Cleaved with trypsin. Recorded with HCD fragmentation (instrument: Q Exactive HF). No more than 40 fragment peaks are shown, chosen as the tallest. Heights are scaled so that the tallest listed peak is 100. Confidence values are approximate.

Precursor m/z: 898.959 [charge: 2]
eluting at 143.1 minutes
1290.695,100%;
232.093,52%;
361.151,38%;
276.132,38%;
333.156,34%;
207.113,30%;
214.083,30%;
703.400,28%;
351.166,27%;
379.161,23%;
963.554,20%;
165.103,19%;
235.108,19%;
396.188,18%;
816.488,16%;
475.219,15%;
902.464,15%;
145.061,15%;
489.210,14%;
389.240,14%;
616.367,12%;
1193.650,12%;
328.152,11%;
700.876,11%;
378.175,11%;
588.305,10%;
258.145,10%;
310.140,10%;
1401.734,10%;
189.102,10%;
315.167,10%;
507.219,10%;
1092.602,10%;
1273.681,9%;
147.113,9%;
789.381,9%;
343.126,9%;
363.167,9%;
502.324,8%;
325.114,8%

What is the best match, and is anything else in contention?
SGSFQPTEFLSNLLEK (0.99)

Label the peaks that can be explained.
b2 = 145.06, y1 = 147.11, internal SF-CO = 207.11, b3-H2O = 214.08, b3 = 232.09, internal SF = 235.11, y2-H2O = 258.15, internal PTE-H2O = 310.14, internal LSN = 315.17, internal PTE = 328.15, a4 = 351.17, b4-H2O = 361.15, internal SFQ = 363.17, b4 = 379.16, y3 = 389.24, internal PTEF = 475.22, b5-H2O = 489.21, y4 = 502.32, b5 = 507.22, internal PTEFL = 588.31, y5 = 616.37, y12-H2O 2+ = 700.88, y6 = 703.40, y7 = 816.49, y8 = 963.55, y9 = 1092.60, y10 = 1193.65, y11 = 1290.70, y12-NH3 = 1401.73

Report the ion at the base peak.
Ion y11 is the peak at m/z 1290.695: the last 11 residues (PTEFLSNLLEK), charge 1+.